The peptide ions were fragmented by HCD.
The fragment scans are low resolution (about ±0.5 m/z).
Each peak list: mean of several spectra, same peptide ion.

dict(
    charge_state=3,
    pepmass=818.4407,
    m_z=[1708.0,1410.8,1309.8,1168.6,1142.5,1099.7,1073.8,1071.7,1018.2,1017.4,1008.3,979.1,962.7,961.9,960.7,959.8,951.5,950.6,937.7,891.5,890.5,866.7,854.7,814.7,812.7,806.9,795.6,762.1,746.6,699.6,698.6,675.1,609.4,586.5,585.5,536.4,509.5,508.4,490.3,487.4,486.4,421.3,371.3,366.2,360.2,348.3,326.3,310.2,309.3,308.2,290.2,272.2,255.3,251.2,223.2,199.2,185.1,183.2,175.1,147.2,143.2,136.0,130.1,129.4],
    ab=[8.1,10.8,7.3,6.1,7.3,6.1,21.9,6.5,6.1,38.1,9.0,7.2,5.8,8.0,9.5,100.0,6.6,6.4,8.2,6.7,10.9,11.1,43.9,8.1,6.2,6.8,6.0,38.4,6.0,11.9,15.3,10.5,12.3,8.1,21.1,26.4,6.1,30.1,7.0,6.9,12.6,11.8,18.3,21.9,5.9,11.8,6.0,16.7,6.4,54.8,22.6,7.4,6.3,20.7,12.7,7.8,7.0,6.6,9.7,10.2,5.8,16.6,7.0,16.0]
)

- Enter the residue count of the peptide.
  21 residues in total.

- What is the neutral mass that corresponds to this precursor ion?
  The neutral mass is 2452.300 Da, from (m/z − 1.00728) × 3.

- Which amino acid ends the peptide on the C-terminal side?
  K (lysine).

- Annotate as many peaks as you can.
  147.2 → y(1) +K
310.2 → y(2) +Y
508.4 → y(4) +PT
609.4 → y(5) +T
950.6 → y(8) +DLI
675.1 → y(11)++ +IER
1708.0 → y(14) +PFD
854.7 → y(14)++
959.8 → y(16)++ +PL
1017.4 → y(17)++ +D
1073.8 → y(18)++ +L
1142.5 → y(19)++ +H
762.1 → y(19)+++
308.2 → b(3) +AVH
421.3 → b(4) +L
536.4 → b(5) +D
746.6 → b(7) +PL
866.7 → b(15)++
490.3 → y(4)-H2O
1008.3 → y(17)-H2O++
290.2 → b(3)-H2O
143.2 → a(2)
812.7 → p-H2O+++
136.0 → Imm-Y
509.5 → y(4) isotope

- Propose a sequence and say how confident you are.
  {"AVHLDPLPFDIERDLITPTYK": 0.99}